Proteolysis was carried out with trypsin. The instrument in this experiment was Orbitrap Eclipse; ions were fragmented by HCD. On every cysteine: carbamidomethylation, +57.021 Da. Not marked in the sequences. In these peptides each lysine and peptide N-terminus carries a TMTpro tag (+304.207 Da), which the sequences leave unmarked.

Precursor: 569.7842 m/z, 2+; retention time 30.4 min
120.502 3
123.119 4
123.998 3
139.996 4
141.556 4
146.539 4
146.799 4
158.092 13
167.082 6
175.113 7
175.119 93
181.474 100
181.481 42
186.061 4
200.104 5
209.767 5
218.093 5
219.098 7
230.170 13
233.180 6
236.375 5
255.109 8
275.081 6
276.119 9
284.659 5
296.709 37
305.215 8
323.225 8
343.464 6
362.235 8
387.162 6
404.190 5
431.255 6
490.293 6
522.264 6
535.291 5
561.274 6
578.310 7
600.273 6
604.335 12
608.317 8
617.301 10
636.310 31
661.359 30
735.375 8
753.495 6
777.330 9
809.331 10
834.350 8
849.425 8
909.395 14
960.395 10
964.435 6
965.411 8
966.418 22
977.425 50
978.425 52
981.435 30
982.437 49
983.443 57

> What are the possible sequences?
GCNVNDR
Certainty: 0.99

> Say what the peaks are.
158.092 y1-NH3
175.119 y1
305.215 tag ion
362.235 b1
387.162 y3-NH3
404.190 y3
522.264 b2
561.274 precursor-NH3++
600.273 y5-NH3
608.317 a3
617.301 y5
636.310 b3
735.375 b4
777.330 y6
849.425 b5
964.435 b6

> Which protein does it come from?
CAP-Gly domain-containing linker protein 4 (CLIP4, Q8N3C7, Homo sapiens), residues 96 to 102 (not unique: other genes encoding it, 1).

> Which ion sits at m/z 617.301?
The ion y5 gives the peak at m/z 617.301; it corresponds to the last 5 residues (NVNDR), charge 1+.